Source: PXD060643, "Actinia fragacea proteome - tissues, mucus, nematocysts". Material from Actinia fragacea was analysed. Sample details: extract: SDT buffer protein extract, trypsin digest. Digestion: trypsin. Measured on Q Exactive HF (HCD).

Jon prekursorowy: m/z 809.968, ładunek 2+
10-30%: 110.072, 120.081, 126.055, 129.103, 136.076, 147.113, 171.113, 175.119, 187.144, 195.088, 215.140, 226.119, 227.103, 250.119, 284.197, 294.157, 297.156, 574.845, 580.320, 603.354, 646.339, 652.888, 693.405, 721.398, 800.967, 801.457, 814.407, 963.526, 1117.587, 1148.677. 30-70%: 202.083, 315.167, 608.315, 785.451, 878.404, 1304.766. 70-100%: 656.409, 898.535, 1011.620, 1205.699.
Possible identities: {"NSIVGHILEP(ox)AIIAR": "fair"}
Peak identities: 110.072 [Imm-H], 175.119 [y1], 195.088 [internal GH], 202.083 [b2], 294.157 [internal VGH], 297.156 [b3-H2O], 315.167 [b3], 574.845 [y10^2], 580.320 [a6], 603.354 [y11^2], 608.315 [b6], 652.888 [y12^2], 656.409 [y6], 693.405 [a7], 721.398 [b7], 785.451 [y7], 800.967 [precursor-H2O^2], 801.457 [precursor-NH3^2], 898.535 [y8], 963.526 [b9], 1011.620 [y9], 1148.677 [y10], 1205.699 [y11], 1304.766 [y12]